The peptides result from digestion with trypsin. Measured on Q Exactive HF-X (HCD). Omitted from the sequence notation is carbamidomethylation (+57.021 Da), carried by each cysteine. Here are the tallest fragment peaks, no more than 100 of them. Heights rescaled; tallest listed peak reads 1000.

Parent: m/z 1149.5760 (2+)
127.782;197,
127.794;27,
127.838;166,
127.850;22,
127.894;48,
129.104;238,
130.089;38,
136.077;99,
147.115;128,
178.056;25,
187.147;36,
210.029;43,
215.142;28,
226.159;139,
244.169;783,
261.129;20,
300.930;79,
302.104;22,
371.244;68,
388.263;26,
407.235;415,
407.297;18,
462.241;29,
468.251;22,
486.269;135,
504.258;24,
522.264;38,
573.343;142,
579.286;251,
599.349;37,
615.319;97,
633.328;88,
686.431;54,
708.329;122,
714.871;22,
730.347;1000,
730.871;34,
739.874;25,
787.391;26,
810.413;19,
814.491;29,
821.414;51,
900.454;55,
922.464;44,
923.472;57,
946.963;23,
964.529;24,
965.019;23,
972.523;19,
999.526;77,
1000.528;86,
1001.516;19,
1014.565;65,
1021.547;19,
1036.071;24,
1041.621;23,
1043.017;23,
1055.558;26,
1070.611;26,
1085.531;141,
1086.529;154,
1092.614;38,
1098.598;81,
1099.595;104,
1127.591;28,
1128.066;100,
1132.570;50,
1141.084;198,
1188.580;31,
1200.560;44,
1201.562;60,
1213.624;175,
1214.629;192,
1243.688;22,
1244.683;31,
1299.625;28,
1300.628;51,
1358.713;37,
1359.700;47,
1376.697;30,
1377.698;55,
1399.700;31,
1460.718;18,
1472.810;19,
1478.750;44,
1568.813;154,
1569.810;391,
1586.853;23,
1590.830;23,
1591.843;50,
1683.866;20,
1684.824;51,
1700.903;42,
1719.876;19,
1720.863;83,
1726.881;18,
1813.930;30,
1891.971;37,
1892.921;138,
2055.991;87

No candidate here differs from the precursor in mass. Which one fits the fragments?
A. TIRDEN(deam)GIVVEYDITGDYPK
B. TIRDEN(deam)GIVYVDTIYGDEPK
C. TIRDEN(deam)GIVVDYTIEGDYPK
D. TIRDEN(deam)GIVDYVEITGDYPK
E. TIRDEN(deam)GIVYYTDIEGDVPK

Selected: C, TIRDEN(deam)GIVVDYTIEGDYPK. Ion matches (b and y): 17 for A, 15 for B, 22 for C, 16 for D and 11 for E.

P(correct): 99%
Explained peaks: 129.104 y1-H2O, 130.089 y1-NH3, 136.077 Y immonium, 147.115 y1, 187.147 a2, 215.142 b2, 226.159 y2-H2O, 244.169 y2, 261.129 internal YP, 302.104 internal EN(deam)G, 371.244 b3, 407.235 y3, 504.258 y4-H2O, 522.264 y4, 579.286 y5, 615.319 b5, 708.329 y6, 730.347 b6, 821.414 y7, 900.454 b8, 922.464 y8, 999.526 b9, 1000.528 b9 isotope, 1085.531 y9, 1086.529 y9 isotope, 1098.598 b10, 1099.595 b10 isotope, 1200.560 y10, 1201.562 y10 isotope, 1213.624 b11, 1214.629 b11 isotope, 1299.625 y11, 1376.697 b12, 1460.718 b13-NH3, 1568.813 y14, 1590.830 b14, 1719.876 b15